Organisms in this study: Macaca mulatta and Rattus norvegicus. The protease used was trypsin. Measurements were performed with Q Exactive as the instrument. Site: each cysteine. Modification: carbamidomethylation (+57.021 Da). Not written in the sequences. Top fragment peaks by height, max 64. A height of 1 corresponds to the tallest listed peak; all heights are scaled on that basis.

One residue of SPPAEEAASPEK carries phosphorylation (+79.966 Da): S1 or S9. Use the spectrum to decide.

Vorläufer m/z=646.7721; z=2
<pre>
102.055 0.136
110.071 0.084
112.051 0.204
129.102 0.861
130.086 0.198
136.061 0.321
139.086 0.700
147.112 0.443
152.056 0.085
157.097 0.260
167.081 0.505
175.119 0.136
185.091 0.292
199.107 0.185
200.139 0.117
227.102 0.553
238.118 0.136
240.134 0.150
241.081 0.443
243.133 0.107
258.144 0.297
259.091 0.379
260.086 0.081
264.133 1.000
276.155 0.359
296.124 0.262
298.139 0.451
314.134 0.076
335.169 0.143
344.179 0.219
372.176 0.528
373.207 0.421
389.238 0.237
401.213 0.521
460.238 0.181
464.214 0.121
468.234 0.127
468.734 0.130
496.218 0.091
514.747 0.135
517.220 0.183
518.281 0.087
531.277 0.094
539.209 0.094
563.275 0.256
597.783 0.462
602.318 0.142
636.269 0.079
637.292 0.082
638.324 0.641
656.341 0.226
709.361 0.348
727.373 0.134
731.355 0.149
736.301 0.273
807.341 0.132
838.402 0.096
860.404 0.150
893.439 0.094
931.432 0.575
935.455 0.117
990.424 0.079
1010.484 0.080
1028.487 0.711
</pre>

Site: S1. Peptide: S(ph)PPAEEAASPEK. A fit to y11^2+ at 563.275, y9 at 931.432 and y10 at 1028.487 is obtained with S1 and not with S9.

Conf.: 99%
Matched peaks:
imm. E: 102.055
y1-18: 129.102
y1-17: 130.086
y1: 147.112
b2-98: 167.081
y2-18: 258.144
b3-98: 264.133
y2: 276.155
internal-SPE-18: 296.124
internal-PAE: 298.139
internal-SPE: 314.134
b4-98: 335.169
y3: 373.207
y4: 460.238
b5-98: 464.214
y10^2+: 514.747
y5: 531.277
y11^2+: 563.275
p-98^2+: 597.783
y6: 602.318
y7: 731.355
y8: 860.404
y9: 931.432
y10-18: 1010.484
y10: 1028.487